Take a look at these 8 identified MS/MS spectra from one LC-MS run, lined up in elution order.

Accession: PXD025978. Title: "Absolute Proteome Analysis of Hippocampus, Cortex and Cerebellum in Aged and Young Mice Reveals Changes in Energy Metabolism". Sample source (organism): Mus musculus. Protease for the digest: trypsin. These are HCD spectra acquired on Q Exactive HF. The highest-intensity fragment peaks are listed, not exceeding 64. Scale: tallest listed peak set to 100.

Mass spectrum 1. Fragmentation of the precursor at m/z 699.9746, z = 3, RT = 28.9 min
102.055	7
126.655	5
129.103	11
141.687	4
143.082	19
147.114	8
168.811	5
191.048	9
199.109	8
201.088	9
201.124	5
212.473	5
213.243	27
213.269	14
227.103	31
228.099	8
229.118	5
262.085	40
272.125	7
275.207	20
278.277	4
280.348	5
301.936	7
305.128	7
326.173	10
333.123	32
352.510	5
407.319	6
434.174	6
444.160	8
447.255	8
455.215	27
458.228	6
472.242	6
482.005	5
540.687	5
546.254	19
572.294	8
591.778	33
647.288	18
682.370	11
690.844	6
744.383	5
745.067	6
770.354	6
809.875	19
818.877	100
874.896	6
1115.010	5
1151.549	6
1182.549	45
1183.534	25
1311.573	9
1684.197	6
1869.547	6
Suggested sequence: SCAAEPEVEPEAHEGDGDKK [firm, 99%]
Marked peaks:
y_1 147.114
y_2 275.207
y_4 447.255
y_11 1182.549
y_11^2+ 591.778
y_12 1311.573
y_14^2+ 770.354
y_15^2+ 818.877
b_2 191.048
b_3 262.085
b_4 333.123
y_1-H2O 129.103
y_12-H2O^2+ 647.288
y_15-H2O^2+ 809.875
y_16-NH3^2+ 874.896
b_5-H2O 444.160
a_4 305.128
internal-AA 143.082
internal-EP-CO 199.109
internal-AE 201.088
internal-EV-CO 201.124
internal-EP 227.103
internal-EV 229.118
internal-AAE 272.125
internal-PEV 326.173
internal-EPEV 455.215
imm. E 102.055

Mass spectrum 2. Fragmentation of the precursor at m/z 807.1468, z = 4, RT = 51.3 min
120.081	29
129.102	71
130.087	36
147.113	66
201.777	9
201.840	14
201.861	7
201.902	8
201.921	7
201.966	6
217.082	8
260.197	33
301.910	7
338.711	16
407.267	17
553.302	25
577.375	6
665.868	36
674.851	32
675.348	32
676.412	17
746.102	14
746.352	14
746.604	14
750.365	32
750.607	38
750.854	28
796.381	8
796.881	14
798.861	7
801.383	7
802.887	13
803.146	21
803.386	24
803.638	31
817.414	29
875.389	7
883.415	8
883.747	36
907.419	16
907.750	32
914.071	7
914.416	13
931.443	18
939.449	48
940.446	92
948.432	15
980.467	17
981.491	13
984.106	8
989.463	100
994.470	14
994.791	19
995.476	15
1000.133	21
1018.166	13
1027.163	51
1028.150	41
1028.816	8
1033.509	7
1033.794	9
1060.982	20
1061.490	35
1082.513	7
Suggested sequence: VKPPRPRAPESDMGDEDQDQERDAVFLK [good, 90%]
Marked peaks:
y_1 147.113
y_2 260.197
y_3 407.267
y_5 577.375
y_9^2+ 553.302
y_11^2+ 674.851
y_13^2+ 796.881
y_16^2+ 948.432
y_23^3+ 883.415
y_26^3+ 1000.133
b_12^2+ 665.868
b_15^2+ 817.414
b_17^2+ 939.449
b_19^2+ 1060.982
b_23^3+ 883.747
b_24^3+ 907.419
b_25^3+ 940.446
b_26^3+ 989.463
b_27^3+ 1027.163
y_1-H2O 129.102
y_1-NH3 130.087
b_18-H2O^2+ 994.470
p-NH3^4+ 802.887
internal-ES 217.082
imm. F 120.081
y_11^2+ iso1 675.348
b_24^3+ iso1 907.750
b_19^2+ iso1 1061.490

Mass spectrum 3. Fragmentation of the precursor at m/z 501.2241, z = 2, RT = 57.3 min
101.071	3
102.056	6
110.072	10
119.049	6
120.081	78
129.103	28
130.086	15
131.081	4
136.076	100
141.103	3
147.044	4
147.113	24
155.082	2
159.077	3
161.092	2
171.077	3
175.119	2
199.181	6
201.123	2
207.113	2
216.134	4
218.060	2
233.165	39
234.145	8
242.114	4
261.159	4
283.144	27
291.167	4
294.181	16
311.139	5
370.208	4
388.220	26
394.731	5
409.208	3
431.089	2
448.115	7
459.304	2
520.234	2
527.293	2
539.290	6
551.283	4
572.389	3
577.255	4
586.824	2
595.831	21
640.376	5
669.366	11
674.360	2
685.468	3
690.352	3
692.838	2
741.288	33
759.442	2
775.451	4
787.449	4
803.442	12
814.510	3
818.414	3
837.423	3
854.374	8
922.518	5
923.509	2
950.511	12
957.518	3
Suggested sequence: FICNDDFK [firm, 99%]
Marked peaks:
y_1 147.113
y_2 294.181
y_3 409.208
y_6 741.288
y_7 854.374
b_2 261.159
y_1-H2O 129.103
y_1-NH3 130.086
a_2 233.165
internal-CNDD 448.115
imm. F 120.081
Likely interfering peptide: YFIQREIYPGSK [z=3] - y_2 234.145, y_3 291.167, b_2 311.139, y_4 388.220, y_5 551.283, b_6 837.423, b_7 950.511

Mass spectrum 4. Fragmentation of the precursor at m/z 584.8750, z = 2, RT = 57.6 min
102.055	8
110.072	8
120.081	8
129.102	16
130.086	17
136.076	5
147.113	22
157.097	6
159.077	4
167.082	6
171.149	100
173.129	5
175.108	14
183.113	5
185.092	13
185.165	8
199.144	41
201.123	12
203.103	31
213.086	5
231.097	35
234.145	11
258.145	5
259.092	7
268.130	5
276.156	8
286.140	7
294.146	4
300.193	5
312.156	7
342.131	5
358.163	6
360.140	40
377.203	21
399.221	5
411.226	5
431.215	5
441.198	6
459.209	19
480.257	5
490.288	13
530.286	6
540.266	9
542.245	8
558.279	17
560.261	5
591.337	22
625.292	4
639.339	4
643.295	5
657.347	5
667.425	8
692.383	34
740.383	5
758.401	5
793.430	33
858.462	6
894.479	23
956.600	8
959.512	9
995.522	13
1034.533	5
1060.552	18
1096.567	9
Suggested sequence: LVVARLPSVSK [good, 90%]
Marked peaks:
y_1 147.113
y_2 234.145
y_9 956.600
y_1-H2O 129.102
y_1-NH3 130.086
a_2 185.165
Likely interfering peptide: VVTEEVTTTTTTITEK [z=3] - b_2 199.144, y_2 276.156, b_3 300.193, y_3 377.203, y_4 490.288, b_5 558.279, y_5 591.337, b_6 657.347, y_6 692.383, y_7 793.430, y_8 894.479, y_9 995.522, y_10 1096.567

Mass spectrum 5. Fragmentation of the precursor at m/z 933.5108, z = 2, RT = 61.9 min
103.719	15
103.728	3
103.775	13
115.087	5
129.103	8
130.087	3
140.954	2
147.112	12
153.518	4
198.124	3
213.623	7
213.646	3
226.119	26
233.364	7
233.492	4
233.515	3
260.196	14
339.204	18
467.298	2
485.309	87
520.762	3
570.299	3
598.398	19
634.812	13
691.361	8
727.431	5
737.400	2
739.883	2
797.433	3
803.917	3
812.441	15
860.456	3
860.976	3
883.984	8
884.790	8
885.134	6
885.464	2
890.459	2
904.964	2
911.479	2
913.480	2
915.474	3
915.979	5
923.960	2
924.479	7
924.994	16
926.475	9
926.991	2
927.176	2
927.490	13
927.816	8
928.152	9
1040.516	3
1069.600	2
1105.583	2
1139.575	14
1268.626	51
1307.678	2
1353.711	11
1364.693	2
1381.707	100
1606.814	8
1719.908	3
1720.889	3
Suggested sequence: LEAQRAQENVELPQLK [firm, 99%]
Marked peaks:
y_1 147.112
y_2 260.196
y_4 485.309
y_5 598.398
y_6 727.431
y_9 1069.600
y_14^2+ 812.441
b_7 797.433
b_8 926.475
b_9 1040.516
b_9^2+ 520.762
b_10 1139.575
b_10^2+ 570.299
b_11 1268.626
b_11^2+ 634.812
b_12 1381.707
b_12^2+ 691.361
b_13^2+ 739.883
b_14 1606.814
b_14^2+ 803.917
b_15 1719.908
b_15^2+ 860.456
y_1-H2O 129.103
y_1-NH3 130.087
y_4-H2O 467.298
b_12-NH3 1364.693
a_12 1353.711
p-NH3^2+ 924.994
internal-PQ-CO 198.124
internal-PQ 226.119
internal-LPQ 339.204

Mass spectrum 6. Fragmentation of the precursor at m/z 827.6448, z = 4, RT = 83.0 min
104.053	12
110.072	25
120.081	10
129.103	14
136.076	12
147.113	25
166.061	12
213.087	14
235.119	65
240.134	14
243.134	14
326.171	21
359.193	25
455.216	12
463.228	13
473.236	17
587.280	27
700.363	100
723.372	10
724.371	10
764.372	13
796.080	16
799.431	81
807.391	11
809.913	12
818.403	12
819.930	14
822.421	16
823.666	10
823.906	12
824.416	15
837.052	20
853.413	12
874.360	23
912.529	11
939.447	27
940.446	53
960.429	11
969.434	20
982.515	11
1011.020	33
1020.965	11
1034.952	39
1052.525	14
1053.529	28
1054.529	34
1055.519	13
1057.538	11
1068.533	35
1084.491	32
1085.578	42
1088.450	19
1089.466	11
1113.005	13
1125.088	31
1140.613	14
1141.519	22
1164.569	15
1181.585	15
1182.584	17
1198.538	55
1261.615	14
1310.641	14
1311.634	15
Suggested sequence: WRMNNGDVDLTNDRYSMVGGNLVINNPDK [firm, 99%]
Marked peaks:
y_1 147.113
y_3 359.193
y_4 473.236
y_5 587.280
y_6 700.363
y_7 799.431
y_8 912.529
y_11 1140.613
b_7 874.360
b_9 1088.450
b_16^2+ 969.434
b_17^2+ 1034.952
b_18^2+ 1084.491
b_19^2+ 1113.005
b_20^2+ 1141.519
b_21^2+ 1198.538
b_22^3+ 837.052
y_1-H2O 129.103
b_16-H2O^2+ 960.429
internal-PD 213.087
imm. M 104.053
imm. Y 136.076

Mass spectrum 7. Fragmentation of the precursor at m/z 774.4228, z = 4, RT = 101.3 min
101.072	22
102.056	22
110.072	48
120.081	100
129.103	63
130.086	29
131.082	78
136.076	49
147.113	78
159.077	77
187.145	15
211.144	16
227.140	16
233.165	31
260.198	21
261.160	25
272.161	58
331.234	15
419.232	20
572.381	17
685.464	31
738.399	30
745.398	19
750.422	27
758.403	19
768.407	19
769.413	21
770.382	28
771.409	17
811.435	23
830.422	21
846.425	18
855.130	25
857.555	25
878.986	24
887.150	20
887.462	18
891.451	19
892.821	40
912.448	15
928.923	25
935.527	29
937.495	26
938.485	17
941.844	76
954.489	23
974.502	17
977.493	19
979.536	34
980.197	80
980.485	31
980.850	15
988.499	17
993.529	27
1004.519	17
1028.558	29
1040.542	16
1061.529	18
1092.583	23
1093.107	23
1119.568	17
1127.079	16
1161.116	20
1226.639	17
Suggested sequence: SALFLLEHQADINVRTQDGETALQLAIK [firm, 99%]
Marked peaks:
y_1 147.113
y_2 260.198
y_3 331.234
y_5 572.381
y_6 685.464
y_8 857.555
y_16^2+ 878.986
y_17^2+ 935.527
y_19^2+ 1028.558
y_20^2+ 1092.583
y_21^2+ 1161.116
y_23^3+ 855.130
y_24^3+ 892.821
y_25^3+ 941.844
y_26^3+ 979.536
b_2 159.077
b_3 272.161
b_4 419.232
b_20^2+ 1119.568
y_1-H2O 129.103
y_1-NH3 130.086
a_2 131.082
internal-LF-CO 233.165
internal-LF 261.160
imm. Q 101.072
imm. E 102.056
imm. H 110.072
imm. F 120.081

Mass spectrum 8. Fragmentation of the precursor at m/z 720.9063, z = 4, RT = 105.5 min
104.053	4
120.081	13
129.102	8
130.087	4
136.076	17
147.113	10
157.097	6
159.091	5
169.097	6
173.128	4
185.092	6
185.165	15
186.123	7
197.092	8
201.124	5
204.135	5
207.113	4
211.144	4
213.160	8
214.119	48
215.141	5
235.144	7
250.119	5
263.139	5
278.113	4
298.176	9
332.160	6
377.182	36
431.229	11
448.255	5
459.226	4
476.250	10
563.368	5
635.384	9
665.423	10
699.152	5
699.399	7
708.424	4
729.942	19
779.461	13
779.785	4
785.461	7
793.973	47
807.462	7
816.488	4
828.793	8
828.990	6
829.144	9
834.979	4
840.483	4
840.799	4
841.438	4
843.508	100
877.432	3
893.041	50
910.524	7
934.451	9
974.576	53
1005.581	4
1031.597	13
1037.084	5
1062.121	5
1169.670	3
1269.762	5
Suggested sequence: SPLVM(ox)DVLNIQGVQRSLERLADLLGK [good, 90%]
Marked peaks:
y_1 147.113
y_2 204.135
y_18^2+ 1005.581
y_19^2+ 1062.121
y_21^3+ 779.785
y_22^3+ 828.793
y_25^4+ 699.152
b_2 185.092
b_3 298.176
y_1-H2O 129.102
y_1-NH3 130.087
y_2-H2O 186.123
b_8-CH4SO 807.462
a_2 157.097
imm. M 104.053
y_25^4+ iso1 699.399